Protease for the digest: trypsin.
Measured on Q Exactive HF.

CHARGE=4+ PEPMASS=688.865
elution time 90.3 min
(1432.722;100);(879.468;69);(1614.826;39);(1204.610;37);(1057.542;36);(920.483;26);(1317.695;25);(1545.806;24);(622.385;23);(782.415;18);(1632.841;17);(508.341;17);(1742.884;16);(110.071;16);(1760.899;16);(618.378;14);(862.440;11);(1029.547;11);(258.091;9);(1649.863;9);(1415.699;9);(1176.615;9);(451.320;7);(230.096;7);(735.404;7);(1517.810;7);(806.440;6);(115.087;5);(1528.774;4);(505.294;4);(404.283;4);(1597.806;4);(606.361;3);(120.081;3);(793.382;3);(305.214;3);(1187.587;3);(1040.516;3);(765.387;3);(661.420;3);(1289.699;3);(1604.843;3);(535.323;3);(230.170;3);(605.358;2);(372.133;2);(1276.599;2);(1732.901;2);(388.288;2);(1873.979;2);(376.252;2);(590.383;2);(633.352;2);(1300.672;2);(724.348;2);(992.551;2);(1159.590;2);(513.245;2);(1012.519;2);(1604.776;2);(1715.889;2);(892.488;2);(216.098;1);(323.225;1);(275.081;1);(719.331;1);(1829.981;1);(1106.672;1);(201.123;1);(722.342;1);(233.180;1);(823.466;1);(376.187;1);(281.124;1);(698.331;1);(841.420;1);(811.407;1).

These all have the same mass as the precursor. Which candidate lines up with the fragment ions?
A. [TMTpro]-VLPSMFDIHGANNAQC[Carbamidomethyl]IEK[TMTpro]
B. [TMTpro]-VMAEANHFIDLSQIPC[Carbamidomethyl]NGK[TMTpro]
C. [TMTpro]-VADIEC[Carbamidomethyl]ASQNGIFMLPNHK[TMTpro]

B
Count the b and y ions that match: 3 for A, 20 for B and 2 for C.

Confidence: 99%
Peak annotations: y1 451.320, y2 508.341, y3 622.385, y4 782.415, y5 879.468, y6 992.551, b1 404.283, b2 535.323, b3 606.361, b4 735.404, b5 806.440, b6 920.483, b7 1057.542, b8 1204.610, b9 1317.695, b10 1432.722, b11 1545.806, b12 1632.841, b13 1760.899, b14 1873.979, y3-NH3 605.358, y4-NH3 765.387, y5-NH3 862.440, b7-NH3 1040.516, b8-NH3 1187.587, b9-NH3 1300.672, b10-NH3 1415.699, b11-NH3 1528.774, b12-H2O 1614.826, b13-H2O 1742.884, a6 892.488, a7 1029.547, a8 1176.615, a9 1289.699, a11 1517.810, a12 1604.843, a13 1732.901, LS internal 201.123, SQ internal 216.098, PC[Carbamidomethyl]-CO internal 230.096, PC[Carbamidomethyl] internal 258.091, C[Carbamidomethyl]N internal 275.081, PC[Carbamidomethyl]N internal 372.133, FID internal 376.187, HFID internal 513.245, imm H 110.071, imm F 120.081, intact tag 305.214